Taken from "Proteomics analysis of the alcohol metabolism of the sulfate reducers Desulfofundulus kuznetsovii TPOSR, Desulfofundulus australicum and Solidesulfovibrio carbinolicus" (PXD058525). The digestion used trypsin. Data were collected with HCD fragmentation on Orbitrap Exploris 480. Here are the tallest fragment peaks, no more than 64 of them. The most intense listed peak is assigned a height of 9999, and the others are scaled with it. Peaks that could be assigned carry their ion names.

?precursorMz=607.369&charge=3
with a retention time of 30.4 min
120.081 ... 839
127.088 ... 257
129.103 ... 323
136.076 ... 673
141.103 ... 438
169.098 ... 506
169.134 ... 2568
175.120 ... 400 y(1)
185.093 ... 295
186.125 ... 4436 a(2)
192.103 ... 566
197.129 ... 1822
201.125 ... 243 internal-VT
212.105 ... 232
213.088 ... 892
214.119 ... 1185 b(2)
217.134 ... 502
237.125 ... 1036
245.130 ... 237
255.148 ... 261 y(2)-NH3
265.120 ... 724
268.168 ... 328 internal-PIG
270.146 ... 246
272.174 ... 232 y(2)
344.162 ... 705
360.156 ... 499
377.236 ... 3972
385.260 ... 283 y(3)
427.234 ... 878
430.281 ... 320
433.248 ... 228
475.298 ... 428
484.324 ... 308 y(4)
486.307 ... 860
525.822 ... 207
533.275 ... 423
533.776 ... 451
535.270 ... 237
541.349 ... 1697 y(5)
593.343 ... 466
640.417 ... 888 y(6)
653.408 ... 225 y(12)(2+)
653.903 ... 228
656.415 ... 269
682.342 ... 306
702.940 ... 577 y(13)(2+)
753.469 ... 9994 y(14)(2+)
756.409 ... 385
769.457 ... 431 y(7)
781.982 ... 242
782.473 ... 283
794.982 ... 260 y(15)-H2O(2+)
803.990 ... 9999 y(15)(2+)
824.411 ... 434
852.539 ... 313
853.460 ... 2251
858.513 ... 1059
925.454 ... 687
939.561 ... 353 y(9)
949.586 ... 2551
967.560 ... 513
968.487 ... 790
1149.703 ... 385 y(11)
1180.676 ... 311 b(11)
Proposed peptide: NVTTVRPIGIEVGVLPR (0.99)
PTMs: none
Backbone bonds with an ion: 13 of 16
Observed mass: 1819.085 Da
Further peaks fit a co-eluting peptide: FPDPYYIAAR (2+, m/z 606.81): b(2) at 245.130; b(3) at 360.156; y(4) at 430.281; y(5) at 593.343; y(6) at 756.409; y(7) at 853.460; y(8) at 968.487